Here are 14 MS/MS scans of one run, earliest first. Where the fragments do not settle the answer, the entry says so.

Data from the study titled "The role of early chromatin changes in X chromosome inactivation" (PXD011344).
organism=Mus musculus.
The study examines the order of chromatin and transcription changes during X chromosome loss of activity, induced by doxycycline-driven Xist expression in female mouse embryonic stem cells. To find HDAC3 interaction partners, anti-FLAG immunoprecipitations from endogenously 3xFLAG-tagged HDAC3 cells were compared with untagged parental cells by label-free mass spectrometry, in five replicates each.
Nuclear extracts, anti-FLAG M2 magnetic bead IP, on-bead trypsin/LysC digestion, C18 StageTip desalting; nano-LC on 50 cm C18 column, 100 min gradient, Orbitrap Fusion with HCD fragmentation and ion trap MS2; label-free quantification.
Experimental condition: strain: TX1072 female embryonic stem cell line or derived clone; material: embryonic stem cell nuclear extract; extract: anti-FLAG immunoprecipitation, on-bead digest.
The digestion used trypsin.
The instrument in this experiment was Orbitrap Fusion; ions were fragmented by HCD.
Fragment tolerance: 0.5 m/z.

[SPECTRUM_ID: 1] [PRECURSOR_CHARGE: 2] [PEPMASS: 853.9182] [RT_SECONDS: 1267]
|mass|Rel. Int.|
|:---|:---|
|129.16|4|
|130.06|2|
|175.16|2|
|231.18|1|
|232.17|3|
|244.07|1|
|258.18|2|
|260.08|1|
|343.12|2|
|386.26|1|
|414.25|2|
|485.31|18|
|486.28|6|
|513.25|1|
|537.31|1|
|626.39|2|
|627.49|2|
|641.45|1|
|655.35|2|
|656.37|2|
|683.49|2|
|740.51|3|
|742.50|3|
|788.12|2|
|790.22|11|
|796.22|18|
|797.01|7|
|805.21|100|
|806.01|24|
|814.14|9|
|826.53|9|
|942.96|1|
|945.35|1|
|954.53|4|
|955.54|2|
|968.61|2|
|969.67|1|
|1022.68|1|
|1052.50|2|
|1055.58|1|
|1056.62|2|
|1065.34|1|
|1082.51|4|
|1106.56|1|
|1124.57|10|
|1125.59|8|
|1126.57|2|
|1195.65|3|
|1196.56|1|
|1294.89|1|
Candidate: RVTNAISPESS[+79.9663]PGVGR
Certainty: 95%
Modifications: phosphorylation on S11; Monoisotopic mass: 1705.8149 Da; Share of listed intensity explained: 57%; Taxon: Mus musculus
Fragment matches: [(175.16, "y1 +R"), (232.17, "y2 +G"), (485.31, "y5 +PGV"), (655.35, "b6"), (742.50, "b7 +S"), (968.61, "b9 +PE"), (1055.58, "b10 +S"), (641.45, "y7-H3PO4"), (954.53, "y10-H3PO4"), (1124.57, "b11-H3PO4"), (129.16, "a1"), (805.21, "precursor-H3PO4²⁺"), (486.28, "y5+i"), (955.54, "y10-H3PO4+i"), (969.67, "b9+i"), (1125.59, "b11-H3PO4+i")]

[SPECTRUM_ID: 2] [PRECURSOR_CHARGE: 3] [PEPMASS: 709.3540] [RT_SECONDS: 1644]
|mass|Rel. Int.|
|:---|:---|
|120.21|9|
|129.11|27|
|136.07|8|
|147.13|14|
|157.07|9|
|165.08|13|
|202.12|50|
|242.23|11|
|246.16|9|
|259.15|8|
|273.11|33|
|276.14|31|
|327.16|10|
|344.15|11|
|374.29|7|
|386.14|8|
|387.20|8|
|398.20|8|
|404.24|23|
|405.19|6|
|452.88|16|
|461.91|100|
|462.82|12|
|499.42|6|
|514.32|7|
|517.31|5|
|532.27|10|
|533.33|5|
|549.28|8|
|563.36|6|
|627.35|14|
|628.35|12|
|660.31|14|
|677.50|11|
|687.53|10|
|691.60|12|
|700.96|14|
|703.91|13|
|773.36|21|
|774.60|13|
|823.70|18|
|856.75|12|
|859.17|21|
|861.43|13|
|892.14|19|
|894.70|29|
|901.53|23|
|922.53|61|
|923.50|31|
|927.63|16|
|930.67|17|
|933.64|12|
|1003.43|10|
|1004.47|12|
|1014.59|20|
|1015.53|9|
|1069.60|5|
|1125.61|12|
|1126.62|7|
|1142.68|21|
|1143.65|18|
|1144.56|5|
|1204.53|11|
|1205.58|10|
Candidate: SNAAAYLQHLC[+31.9898]YRNDKVK
Certainty: 85%
Modifications: dioxidation on C11; Monoisotopic mass: 2125.0375 Da; Share of listed intensity explained: 43%
Fragment matches: [(147.13, "y1 +K"), (246.16, "y2 +V"), (374.29, "y3 +K"), (922.53, "y7"), (461.91, "y7²⁺"), (517.31, "y12³⁺"), (856.75, "y13²⁺ +Y"), (892.14, "y14²⁺ +A"), (927.63, "y15²⁺ +A"), (202.12, "b2 +SN"), (273.11, "b3 +A"), (344.15, "b4 +A"), (1069.60, "b10"), (1204.53, "b11 +C[+31.9898]"), (129.11, "y1-H2O"), (327.16, "b4-NH3"), (398.20, "b5-NH3"), (136.07, "imm. Y"), (923.50, "y7+i"), (1205.58, "b11+i")]

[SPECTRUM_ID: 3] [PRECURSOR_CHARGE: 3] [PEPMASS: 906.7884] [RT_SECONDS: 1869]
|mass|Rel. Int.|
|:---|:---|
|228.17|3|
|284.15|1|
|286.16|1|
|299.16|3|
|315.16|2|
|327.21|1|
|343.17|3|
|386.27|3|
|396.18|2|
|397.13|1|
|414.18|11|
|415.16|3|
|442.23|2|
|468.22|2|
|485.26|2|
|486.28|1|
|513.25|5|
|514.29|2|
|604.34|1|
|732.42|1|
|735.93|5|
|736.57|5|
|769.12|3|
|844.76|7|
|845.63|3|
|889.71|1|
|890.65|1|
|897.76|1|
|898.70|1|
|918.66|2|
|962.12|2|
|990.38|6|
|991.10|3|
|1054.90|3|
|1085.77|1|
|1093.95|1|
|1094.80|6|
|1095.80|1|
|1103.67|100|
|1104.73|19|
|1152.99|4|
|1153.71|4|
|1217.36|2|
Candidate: unknown

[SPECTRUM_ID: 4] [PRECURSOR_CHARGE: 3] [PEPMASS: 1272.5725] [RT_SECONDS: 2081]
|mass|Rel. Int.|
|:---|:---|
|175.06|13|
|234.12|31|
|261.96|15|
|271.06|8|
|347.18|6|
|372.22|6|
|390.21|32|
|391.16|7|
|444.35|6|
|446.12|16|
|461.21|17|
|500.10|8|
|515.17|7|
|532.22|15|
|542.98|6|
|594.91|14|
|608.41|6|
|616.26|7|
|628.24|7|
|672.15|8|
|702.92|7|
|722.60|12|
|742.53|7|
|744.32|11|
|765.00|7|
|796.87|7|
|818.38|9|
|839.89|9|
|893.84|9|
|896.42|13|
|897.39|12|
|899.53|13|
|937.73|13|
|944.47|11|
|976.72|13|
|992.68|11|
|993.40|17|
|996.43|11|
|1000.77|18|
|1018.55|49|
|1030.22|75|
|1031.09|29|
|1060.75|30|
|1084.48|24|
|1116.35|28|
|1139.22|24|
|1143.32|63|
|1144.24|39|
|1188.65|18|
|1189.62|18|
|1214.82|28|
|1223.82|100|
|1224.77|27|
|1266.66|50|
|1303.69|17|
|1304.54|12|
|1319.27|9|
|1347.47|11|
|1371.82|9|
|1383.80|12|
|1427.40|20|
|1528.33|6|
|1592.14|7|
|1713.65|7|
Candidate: NFQAATESISNSENIHNGSLEQTEEPETSSHSPSR at M+1
Certainty: 40%
Could also be: NFQAATESISNSENIHN[+0.9840]GSLEQTEEPETSSHSPSR 35%; NFQAATESISNSEN[+0.9840]IHNGSLEQTEEPETSSHSPSR 5%; NFQAATESISN[+0.9840]SENIHNGSLEQTEEPETSSHSPSR 5%
Either deamidation, or the instrument picked a heavier isotope.
Taxon: Mus musculus
Fragment matches (top candidate): [(175.06, "y1 +R"), (446.12, "y4 +SPS"), (1084.48, "y10"), (542.98, "y10²⁺"), (672.15, "y12²⁺ +EE"), (722.60, "y13²⁺ +T"), (1383.80, "y25²⁺"), (1427.40, "y26²⁺ +S"), (1018.55, "y28³⁺ +SI"), (1592.14, "y29²⁺ +E"), (1713.65, "y32²⁺ +AAT"), (390.21, "b3 +NFQ"), (461.21, "b4 +A"), (532.22, "b5 +A"), (372.22, "b3-H2O"), (444.35, "b4-NH3"), (515.17, "b5-NH3"), (616.26, "b6-NH3"), (744.32, "b7-H2O"), (944.47, "b9-H2O"), (992.68, "b19-H2O²⁺"), (234.12, "a2"), (261.96, "b2 or y2"), (391.16, "b3+i")]

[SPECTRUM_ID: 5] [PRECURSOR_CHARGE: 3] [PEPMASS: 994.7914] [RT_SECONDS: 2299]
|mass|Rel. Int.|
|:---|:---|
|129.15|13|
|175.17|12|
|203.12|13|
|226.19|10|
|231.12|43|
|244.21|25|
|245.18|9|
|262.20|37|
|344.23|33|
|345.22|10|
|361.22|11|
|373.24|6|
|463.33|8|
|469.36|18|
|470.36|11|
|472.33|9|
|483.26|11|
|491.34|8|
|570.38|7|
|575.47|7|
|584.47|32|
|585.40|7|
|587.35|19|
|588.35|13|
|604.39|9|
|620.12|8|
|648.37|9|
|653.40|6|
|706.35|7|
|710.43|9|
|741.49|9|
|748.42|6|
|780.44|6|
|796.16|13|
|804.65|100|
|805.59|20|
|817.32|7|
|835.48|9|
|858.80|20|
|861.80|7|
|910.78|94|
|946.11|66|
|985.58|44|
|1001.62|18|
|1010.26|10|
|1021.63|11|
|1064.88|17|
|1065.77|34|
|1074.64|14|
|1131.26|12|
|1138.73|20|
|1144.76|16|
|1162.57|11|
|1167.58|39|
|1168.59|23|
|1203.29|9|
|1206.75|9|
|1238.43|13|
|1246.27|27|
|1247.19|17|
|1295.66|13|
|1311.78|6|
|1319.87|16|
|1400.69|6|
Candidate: TELFSQEQQAPDPSQGAPNTNHNLDSR at M+1
Certainty: 80%
Could also be: TELFSQEQQAPDPSQ[+0.9840]GAPNTNHNLDSR 5%
Taxon: Mus musculus
Fragment matches (top candidate): [(175.17, "y1 +R"), (262.20, "y2 +S"), (604.39, "y5 +NLD"), (741.49, "y6 +H"), (1167.58, "y10"), (584.47, "y10²⁺"), (1238.43, "y11 +A"), (620.12, "y11²⁺"), (1295.66, "y12 +G"), (648.37, "y12²⁺"), (804.65, "y15²⁺ +PSQ"), (861.80, "y16²⁺ +D"), (910.78, "y17²⁺ +P"), (946.11, "y18²⁺ +A"), (1010.26, "y19²⁺ +Q"), (1138.73, "y21²⁺ +EQ"), (1246.27, "y23²⁺ +SQ"), (1319.87, "y24²⁺ +F"), (231.12, "b2 +TE"), (344.23, "b3 +L"), (491.34, "b4 +F"), (706.35, "b6 +SQ"), (835.48, "b7 +E"), (1162.57, "b10 +QQA"), (244.21, "y2-H2O"), (472.33, "y4-H2O"), (587.35, "y5-NH3"), (817.32, "b7-H2O"), (203.12, "a2"), (463.33, "a4"), (1168.59, "y10+i")]

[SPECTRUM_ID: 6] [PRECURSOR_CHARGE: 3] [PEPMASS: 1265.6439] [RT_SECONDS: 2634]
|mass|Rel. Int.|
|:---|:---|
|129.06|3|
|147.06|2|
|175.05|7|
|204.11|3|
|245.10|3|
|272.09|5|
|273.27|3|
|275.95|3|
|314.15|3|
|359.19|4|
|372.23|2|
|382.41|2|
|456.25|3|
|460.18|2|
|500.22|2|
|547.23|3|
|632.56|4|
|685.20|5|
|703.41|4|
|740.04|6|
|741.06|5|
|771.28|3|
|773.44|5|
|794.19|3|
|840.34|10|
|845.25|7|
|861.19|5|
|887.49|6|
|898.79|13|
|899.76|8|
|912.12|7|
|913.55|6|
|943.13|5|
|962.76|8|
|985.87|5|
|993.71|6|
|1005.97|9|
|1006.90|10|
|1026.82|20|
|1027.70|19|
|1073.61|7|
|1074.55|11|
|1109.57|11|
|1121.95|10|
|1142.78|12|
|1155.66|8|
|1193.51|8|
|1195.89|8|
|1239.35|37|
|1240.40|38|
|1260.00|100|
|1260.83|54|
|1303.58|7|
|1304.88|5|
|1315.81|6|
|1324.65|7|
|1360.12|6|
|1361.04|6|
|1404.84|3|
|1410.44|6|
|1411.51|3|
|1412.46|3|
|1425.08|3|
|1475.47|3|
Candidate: MSINTSEGQQLKPGHYVKPNLRPSEAEALAGMPSR at M+1
Certainty: 85%
Modifications: none; Monoisotopic mass: 3792.9040 Da; Share of listed intensity explained: 21%
Fragment matches: [(175.05, "y1 +R"), (359.19, "y3 +PS"), (1315.81, "y13"), (898.79, "y17²⁺"), (962.76, "y18²⁺ +K"), (1239.35, "y23²⁺"), (1240.40, "b22²⁺"), (245.10, "y2-NH3"), (913.55, "y9-H2O"), (314.15, "b3-H2O")]

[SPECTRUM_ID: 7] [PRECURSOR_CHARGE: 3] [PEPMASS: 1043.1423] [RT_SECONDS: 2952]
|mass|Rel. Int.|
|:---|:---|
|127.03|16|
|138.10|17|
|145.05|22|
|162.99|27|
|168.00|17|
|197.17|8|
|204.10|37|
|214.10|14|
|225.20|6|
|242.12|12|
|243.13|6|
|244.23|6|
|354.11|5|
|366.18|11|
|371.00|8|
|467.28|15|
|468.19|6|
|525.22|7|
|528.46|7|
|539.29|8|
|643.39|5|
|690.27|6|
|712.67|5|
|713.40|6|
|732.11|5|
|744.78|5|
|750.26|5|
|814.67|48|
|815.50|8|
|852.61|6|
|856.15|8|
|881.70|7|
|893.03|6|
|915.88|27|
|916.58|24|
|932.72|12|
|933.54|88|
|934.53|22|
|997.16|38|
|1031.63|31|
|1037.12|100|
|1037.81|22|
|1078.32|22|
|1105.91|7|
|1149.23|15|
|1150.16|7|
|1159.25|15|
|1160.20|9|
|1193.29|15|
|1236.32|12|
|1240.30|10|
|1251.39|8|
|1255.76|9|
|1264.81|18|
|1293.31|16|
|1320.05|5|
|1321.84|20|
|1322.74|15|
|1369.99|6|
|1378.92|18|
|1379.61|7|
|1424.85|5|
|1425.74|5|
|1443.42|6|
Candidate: QLEN[+0.9840]GGGSSSESQTDRATAGMEPPSLFGSTK
Certainty: 20%
Could also be: Q[+0.9840]LENGGGSSSESQTDRATAGMEPPSLFGSTK 10%
Positional isomers that this scan does not fully resolve.
Fragment matches (top candidate): [(168.00, "y3²⁺ +STK"), (539.29, "y5 +FG"), (933.54, "y9"), (467.28, "y9²⁺"), (997.16, "y19²⁺"), (1105.91, "y21²⁺ +ES"), (1149.23, "y22²⁺ +S"), (1236.32, "y24²⁺ +SS"), (1264.81, "y25²⁺ +G"), (1293.31, "y26²⁺ +G"), (881.70, "y27³⁺ +G"), (1378.92, "y28²⁺ +N[+0.9840]"), (242.12, "b2 +QL"), (916.58, "y9-NH3"), (1255.76, "y25-H2O²⁺"), (225.20, "b2-NH3"), (354.11, "b3-NH3"), (525.22, "b5-H2O"), (214.10, "a2"), (1321.84, "y27²⁺ or y13"), (1037.12, "precursor-H2O³⁺"), (934.53, "y9+i")]

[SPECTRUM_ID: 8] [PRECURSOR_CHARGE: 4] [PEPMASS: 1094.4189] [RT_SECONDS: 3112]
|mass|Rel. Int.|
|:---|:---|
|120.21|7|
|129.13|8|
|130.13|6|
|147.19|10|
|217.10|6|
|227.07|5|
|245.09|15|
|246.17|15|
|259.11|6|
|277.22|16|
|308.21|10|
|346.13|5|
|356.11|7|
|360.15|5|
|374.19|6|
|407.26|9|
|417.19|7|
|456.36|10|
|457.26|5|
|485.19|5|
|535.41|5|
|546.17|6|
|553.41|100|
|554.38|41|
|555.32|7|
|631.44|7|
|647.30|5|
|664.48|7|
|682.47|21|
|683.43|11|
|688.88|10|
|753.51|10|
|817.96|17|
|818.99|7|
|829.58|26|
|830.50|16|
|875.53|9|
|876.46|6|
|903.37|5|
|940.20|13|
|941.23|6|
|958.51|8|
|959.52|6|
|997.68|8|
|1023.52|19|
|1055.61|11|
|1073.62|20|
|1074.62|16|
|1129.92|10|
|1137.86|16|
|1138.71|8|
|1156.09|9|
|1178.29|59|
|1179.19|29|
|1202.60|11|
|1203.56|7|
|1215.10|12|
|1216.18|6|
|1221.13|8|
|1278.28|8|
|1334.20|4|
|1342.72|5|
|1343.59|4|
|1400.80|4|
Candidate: NAKKEDSDEDEDEEDEDDSDEDEDDEEEDEFEPPIVK at M+1
Certainty: 85%
Modifications: none; Monoisotopic mass: 4372.6430 Da; Share of listed intensity explained: 58%; Taxon: Mus musculus
Fragment matches: [(147.19, "y1 +K"), (246.17, "y2 +V"), (456.36, "y4 +PI"), (553.41, "y5 +P"), (682.47, "y6 +E"), (829.58, "y7 +F"), (958.51, "y8 +E"), (1073.62, "y9 +D"), (1202.60, "y10 +E"), (631.44, "b11²⁺"), (688.88, "b12²⁺ +D"), (753.51, "b13²⁺ +E"), (817.96, "b14²⁺ +E"), (875.53, "b15²⁺ +D"), (940.20, "b16²⁺ +E"), (1156.09, "b20²⁺"), (1278.28, "b22²⁺ +ED"), (1342.72, "b23²⁺ +E"), (129.13, "y1-H2O"), (535.41, "y5-H2O"), (664.48, "y6-H2O"), (1055.61, "y9-H2O"), (277.22, "y5²⁺ or b5-H2O²⁺"), (120.21, "imm. F"), (554.38, "y5+i"), (683.43, "y6+i"), (830.50, "y7+i"), (959.52, "y8+i"), (1074.62, "y9+i"), (1203.56, "y10+i")]

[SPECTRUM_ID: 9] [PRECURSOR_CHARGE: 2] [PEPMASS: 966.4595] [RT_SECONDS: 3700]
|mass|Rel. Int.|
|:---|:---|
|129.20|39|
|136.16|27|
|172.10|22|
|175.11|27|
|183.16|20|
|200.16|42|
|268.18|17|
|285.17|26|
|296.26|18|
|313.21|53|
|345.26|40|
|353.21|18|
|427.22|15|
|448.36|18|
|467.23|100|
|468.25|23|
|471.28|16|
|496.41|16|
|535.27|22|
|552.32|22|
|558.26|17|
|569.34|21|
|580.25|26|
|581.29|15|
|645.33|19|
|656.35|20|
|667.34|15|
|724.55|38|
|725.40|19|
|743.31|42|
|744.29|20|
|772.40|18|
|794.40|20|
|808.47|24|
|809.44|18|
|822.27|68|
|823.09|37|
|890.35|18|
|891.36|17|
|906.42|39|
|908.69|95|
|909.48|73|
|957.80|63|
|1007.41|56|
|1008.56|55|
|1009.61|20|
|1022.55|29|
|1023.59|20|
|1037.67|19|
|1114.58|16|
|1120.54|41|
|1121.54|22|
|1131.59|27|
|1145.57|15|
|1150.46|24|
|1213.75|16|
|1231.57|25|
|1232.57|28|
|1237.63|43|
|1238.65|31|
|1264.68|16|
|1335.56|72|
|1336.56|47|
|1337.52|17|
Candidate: QALNGLSQLTYSSGS[+79.9663]PTK
Certainty: 90%
Modifications: phosphorylation on S15; Monoisotopic mass: 1930.9037 Da; Share of listed intensity explained: 59%; Taxon: Mus musculus
Fragment matches: [(345.26, "y3 +PTK"), (656.35, "y6 +SGS[+79.9663]"), (743.31, "y7 +S"), (906.42, "y8 +Y"), (1007.41, "y9 +T"), (1120.54, "y10 +L"), (1335.56, "y12 +SQ"), (200.16, "b2 +QA"), (313.21, "b3 +L"), (427.22, "b4 +N"), (129.20, "y1-H2O"), (471.28, "y5-H3PO4"), (558.26, "y6-H3PO4"), (645.33, "y7-H3PO4"), (808.47, "y8-H3PO4"), (1022.55, "y10-H3PO4"), (1231.57, "y11-NH3"), (1237.63, "y12-H3PO4"), (183.16, "b2-NH3"), (296.26, "b3-NH3"), (467.23, "b5-NH3"), (580.25, "b6-NH3"), (667.34, "b7-NH3"), (794.40, "b8-H2O"), (172.10, "a2"), (285.17, "a3"), (569.34, "y5 or a6"), (957.80, "precursor-H2O²⁺"), (136.16, "imm. Y"), (468.25, "b5-NH3+i"), (744.29, "y7+i"), (1023.59, "y10-H3PO4+i"), (1121.54, "y10+i"), (1238.65, "y12-H3PO4+i"), (1336.56, "y12+i")]

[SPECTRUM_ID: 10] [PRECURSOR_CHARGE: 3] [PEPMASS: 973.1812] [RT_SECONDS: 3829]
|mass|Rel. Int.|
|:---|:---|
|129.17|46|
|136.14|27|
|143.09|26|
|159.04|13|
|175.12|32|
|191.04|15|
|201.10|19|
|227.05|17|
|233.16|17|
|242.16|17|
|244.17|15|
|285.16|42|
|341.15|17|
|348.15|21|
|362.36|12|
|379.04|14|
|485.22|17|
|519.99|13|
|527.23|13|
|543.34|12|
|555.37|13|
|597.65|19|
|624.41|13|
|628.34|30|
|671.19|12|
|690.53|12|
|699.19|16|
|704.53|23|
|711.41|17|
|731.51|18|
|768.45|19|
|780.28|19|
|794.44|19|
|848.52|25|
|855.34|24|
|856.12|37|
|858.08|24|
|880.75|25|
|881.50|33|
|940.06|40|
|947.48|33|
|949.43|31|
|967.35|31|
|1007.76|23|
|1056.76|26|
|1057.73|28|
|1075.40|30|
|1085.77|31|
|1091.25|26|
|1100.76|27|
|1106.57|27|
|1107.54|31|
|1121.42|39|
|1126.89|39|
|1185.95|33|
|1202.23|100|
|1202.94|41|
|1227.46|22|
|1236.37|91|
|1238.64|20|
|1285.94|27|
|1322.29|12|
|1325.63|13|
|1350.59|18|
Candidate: FAEVTQEVEVARPVDKVIC[+47.9847]GLTPGRR
Certainty: 80%
Fragment matches: [(175.12, "y1 +R"), (485.22, "y4 +PGR"), (379.04, "y7²⁺ +GLT"), (624.41, "y11²⁺"), (731.51, "y13²⁺ +VD"), (780.28, "y14²⁺ +P"), (858.08, "y15²⁺ +R"), (1007.76, "y18²⁺ +EVA"), (1121.42, "y20²⁺ +EV"), (1185.95, "y21²⁺ +Q"), (1236.37, "y22²⁺ +T"), (1285.94, "y23²⁺ +V"), (1350.59, "y24²⁺ +E"), (348.15, "b3 +FAE"), (949.43, "b17²⁺"), (201.10, "b2-H2O"), (191.04, "a2"), (699.19, "y6 or y19-H2O³⁺"), (967.35, "precursor-H2O³⁺")]

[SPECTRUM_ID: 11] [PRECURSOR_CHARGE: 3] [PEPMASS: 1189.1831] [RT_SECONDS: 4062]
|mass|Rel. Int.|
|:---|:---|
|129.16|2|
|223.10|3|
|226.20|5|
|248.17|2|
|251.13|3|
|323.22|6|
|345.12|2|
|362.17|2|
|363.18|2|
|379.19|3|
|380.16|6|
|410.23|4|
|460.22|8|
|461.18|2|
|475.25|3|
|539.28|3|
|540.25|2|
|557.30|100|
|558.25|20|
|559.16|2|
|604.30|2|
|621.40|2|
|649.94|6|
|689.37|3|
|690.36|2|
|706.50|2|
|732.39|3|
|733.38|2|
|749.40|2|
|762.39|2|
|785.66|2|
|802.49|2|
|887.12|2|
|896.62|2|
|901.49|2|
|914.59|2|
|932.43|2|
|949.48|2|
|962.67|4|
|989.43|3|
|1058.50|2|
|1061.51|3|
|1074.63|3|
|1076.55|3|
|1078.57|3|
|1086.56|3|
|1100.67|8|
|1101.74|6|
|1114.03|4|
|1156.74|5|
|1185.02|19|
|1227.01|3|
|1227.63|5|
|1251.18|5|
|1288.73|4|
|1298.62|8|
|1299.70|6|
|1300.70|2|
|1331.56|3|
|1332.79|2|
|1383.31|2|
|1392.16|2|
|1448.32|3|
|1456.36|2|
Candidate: QLHIEGASLELS[+79.9663]DDDTESKTSDVNDTQPPQSE
Certainty: 30%
Could also be: QLHIEGASLELSDDDTES[+79.9663]KTSDVNDTQPPQSE 20%; QLHIEGASLELSDDDTESKTS[+79.9663]DVNDTQPPQSE 15%; QLHIEGASLELSDDDTESKT[+79.9663]SDVNDTQPPQSE 10%
Positional isomers that this scan does not fully resolve.
Fragment matches (top candidate): [(363.18, "y3 +QSE"), (460.22, "y4 +P"), (557.30, "y5 +P"), (989.43, "y18²⁺"), (379.19, "b3 +QLH"), (621.40, "b5 +IE"), (749.40, "b7 +GA"), (949.48, "b9 +SL"), (1078.57, "b10 +E"), (539.28, "y5-H2O"), (1298.62, "y12-H2O"), (604.30, "b5-NH3"), (732.39, "b7-NH3"), (1061.51, "b10-NH3"), (1076.55, "b20-H3PO4²⁺"), (1392.16, "b26-H3PO4²⁺"), (461.18, "y4+i"), (558.25, "y5+i"), (1299.70, "y12-H2O+i")]

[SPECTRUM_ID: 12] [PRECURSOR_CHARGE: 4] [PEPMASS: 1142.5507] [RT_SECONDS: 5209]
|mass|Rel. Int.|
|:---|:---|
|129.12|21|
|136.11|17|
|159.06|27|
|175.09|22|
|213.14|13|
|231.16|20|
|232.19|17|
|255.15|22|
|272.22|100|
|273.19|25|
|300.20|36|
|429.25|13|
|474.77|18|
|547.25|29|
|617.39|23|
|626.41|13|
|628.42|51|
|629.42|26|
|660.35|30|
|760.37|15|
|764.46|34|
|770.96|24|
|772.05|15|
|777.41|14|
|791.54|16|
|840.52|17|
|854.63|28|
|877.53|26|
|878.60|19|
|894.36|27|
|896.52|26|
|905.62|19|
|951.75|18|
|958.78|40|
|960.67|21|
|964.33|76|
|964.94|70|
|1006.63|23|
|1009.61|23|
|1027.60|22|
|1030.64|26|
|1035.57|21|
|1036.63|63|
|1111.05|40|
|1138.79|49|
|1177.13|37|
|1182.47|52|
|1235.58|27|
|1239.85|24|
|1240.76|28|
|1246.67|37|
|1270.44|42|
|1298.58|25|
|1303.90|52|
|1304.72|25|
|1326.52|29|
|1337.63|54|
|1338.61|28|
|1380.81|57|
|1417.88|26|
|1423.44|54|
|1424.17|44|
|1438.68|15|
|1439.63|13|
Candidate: WIEETTAQQEMMKPGQAEDSRVLSEQLSQQTELFAEIER at M+1
Certainty: 80%
Fragment matches: [(175.09, "y1 +R"), (617.39, "y5"), (764.46, "y6 +F"), (877.53, "y7 +L"), (1006.63, "y8 +E"), (1235.58, "y10 +QT"), (1138.79, "y19²⁺"), (1182.47, "y20²⁺ +S"), (1239.85, "y21²⁺ +D"), (300.20, "b2 +WI"), (429.25, "b3 +E"), (760.37, "b6 +ETT"), (272.22, "a2"), (1423.44, "y37³⁺ or y25-H2O²⁺"), (159.06, "imm. W"), (878.60, "y7+i")]

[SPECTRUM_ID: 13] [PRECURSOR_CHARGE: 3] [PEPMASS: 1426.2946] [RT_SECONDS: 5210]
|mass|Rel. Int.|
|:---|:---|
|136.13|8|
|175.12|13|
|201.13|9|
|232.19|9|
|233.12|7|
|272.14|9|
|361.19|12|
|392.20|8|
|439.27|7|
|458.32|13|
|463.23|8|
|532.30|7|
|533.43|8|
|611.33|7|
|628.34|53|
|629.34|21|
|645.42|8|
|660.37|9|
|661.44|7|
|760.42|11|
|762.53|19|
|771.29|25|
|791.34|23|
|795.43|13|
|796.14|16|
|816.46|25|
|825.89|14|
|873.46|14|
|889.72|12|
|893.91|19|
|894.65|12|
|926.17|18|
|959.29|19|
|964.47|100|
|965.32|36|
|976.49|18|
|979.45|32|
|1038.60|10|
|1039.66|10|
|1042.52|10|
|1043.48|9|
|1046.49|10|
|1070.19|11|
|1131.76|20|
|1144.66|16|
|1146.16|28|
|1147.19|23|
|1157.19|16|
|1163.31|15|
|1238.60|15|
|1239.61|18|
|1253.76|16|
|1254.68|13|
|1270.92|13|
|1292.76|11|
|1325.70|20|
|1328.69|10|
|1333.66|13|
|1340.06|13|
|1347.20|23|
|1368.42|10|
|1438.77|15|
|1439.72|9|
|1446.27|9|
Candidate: no reliable match

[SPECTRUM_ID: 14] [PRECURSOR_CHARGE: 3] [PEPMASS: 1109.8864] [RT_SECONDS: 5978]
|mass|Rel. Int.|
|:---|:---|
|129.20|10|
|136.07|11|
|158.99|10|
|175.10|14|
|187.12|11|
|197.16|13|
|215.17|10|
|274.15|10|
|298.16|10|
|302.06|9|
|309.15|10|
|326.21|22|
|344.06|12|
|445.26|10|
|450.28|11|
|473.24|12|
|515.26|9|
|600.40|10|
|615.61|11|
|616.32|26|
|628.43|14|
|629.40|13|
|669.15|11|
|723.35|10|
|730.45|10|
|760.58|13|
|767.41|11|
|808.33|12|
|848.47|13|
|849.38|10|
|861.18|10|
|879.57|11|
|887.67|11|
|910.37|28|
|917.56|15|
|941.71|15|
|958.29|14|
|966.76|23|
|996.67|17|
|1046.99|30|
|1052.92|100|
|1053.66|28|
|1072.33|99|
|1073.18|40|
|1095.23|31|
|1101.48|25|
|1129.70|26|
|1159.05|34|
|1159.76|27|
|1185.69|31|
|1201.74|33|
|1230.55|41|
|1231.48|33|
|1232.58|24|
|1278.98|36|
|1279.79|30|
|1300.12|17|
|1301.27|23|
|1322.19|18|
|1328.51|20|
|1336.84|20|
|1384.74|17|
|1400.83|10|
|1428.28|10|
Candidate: GNPGFSGLNLNIPILSSLGSSAPSEGHASDFQR at M+1
Certainty: 75%
Could also be: GNPGFSGLN[+0.9840]LNIPILSSLGSSAPSEGHASDFQR 5%; GNPGFSGLNLN[+0.9840]IPILSSLGSSAPSEGHASDFQR 5%
Taxon: Mus musculus
Fragment matches (top candidate): [(175.10, "y1 +R"), (450.28, "y3 +FQ"), (723.35, "y6 +ASD"), (1230.55, "y11"), (910.37, "y18²⁺"), (1072.33, "y21²⁺ +PIL"), (1185.69, "y23²⁺ +NI"), (1052.92, "y31³⁺"), (326.21, "b4"), (473.24, "b5 +F"), (730.45, "b8 +SGL"), (298.16, "a4"), (445.26, "a5"), (309.15, "b4-NH3 or b7²⁺"), (917.56, "y8 or b19-H2O²⁺"), (1231.48, "y11+i")]